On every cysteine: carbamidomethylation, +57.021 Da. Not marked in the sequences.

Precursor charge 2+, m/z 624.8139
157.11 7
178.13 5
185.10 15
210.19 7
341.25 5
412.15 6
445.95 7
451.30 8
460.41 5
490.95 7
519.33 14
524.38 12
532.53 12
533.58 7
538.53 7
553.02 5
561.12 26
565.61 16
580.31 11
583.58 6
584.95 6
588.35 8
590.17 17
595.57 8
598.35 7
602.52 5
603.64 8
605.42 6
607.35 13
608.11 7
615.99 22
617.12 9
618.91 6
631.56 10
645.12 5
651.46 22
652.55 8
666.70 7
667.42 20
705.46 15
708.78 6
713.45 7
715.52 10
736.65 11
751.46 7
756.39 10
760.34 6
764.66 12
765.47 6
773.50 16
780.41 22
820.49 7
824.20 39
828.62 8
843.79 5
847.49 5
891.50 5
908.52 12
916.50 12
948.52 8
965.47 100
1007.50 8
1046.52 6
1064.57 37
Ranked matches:
* ALVGQEAEFER (prob. 0.99)
PTMs: none; Elemental formula: C54H85N15O19; Theoretical neutral mass: 1247.6146 Da; Bonds covered: 7 of 10; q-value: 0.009; Observed mass: 1247.613 Da; Stretches of unproven order: A1-L2, F9-R11
What each peak is:
mz,ion
965.47,y8
1064.57,y9
615.99,p-H2O(2+)
780.41,y6
651.46,y5 or b7-H2O
185.10,b2
908.52,y7
580.31,y4
948.52,y8-NH3
451.30,y3
598.35,b6
891.50,y7-NH3
341.25,b4

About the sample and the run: Sample conditions: run type: fraction series; organism: Candidatus Nanohaloarchaeum antarcticus with Halorubrum lacusprofundi (enrichment co-culture); material: cells (whole cell protein extract); extract: SDS-PAGE gel slice, in-gel trypsin digest; fraction: gel slice 175-315 kDa. Protein cleavage by trypsin. The measurements were made on Orbitrap Fusion Lumos. Fragment tolerance: 0.5 m/z.